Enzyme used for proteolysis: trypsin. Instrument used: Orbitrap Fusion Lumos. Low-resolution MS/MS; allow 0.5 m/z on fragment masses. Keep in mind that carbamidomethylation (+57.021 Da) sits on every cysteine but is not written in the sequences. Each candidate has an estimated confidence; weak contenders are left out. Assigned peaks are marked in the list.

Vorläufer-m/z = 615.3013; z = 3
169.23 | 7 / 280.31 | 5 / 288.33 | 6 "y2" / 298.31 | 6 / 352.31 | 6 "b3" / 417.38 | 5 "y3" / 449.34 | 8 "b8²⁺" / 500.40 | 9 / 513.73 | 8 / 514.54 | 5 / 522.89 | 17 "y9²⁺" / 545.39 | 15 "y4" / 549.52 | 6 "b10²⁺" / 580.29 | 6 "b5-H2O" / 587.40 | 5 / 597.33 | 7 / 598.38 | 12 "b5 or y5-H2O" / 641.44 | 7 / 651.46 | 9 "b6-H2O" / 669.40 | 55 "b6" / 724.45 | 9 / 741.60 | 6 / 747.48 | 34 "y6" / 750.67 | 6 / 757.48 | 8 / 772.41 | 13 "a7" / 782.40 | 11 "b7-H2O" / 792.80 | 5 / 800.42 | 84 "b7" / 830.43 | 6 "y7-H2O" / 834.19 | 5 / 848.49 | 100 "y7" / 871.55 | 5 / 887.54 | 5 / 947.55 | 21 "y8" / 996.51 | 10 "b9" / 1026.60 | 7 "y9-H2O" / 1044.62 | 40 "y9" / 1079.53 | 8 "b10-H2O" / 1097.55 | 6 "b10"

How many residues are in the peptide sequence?
Its length is 16 residues.

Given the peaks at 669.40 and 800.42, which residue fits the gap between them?
With a residue mass of 131.04, methionine (M) matches the gap of 131.02.

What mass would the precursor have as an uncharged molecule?
1842.882 Da = 3 × (m/z − 1.00728).

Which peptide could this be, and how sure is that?
THLMDAMPVTMAQELR
Certainty: very strong, 99%

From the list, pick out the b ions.
b3, b6, b7, b8, b9 and b10.

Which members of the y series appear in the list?
y2, y3, y4, y6, y7, y8 and y9.